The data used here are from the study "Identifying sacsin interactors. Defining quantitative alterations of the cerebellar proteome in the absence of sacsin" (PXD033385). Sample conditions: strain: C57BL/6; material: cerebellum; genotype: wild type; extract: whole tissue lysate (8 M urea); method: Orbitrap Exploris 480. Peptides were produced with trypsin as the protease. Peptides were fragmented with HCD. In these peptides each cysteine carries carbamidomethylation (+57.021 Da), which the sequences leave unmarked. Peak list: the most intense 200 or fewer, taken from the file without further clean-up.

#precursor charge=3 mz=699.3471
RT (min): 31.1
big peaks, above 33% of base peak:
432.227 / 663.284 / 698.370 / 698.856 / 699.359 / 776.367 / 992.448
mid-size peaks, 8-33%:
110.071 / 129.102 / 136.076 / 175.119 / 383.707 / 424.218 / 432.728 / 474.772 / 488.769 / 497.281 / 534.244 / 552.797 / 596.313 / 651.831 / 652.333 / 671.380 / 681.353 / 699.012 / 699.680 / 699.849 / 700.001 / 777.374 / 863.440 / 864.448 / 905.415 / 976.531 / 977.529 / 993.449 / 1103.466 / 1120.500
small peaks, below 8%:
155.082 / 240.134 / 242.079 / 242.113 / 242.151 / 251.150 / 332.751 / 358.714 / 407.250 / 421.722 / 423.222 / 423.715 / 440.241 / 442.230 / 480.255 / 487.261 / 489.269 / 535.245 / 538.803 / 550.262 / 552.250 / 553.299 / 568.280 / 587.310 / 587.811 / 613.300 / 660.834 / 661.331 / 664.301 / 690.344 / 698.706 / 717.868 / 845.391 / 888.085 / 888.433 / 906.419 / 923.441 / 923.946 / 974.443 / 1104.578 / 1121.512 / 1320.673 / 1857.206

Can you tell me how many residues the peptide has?
It contains 17 residues.

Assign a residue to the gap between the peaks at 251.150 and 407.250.
The residue matching the gap of 156.100 is arginine (R), residue mass 156.101.

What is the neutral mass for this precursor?
That works out to 2095.019 Da: (m/z − 1.00728) × 3.

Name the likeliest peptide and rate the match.
LHRVNQDLQSELEAQCR
Assignment confidence: 0.99

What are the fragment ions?
immonium H (110.071); y1 (175.119); internal LQ (242.151); b2 (251.150); b3 (407.250); b7-H2O²⁺ (423.222); b7-NH3²⁺ (423.715); b7²⁺ (432.227); b7²⁺+i (432.728); internal LEAQ (442.230); b8-NH3²⁺ (480.255); b8²⁺ (488.769); b8²⁺+i (489.269); y4 (534.244); y4+i (535.245); b9²⁺ (552.797); b9²⁺+i (553.299); b10-H2O²⁺ (587.310); b10-H2O²⁺+i (587.811); b10²⁺ (596.313); b11-H2O²⁺ (651.831); b11-H2O²⁺+i (652.333); b11²⁺ (660.834); b11²⁺+i (661.331); y5 (663.284); y6 (776.367); y6+i (777.374); y14²⁺ (845.391); b7 (863.440); b7+i (864.448); y7 (905.415); y7+i (906.419); y15²⁺ (923.441); y15²⁺+i (923.946); y8-H2O (974.443); b8 (976.531); b8+i (977.529); y8 (992.448); y8+i (993.449); y9-NH3 (1103.466); b9 (1104.578); y9 (1120.500); y9+i (1121.512); b11 (1320.673)

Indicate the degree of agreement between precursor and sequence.
-1.6 ppm, based on a calculated m/z of 699.3482.

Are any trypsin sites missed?
1 (after R3).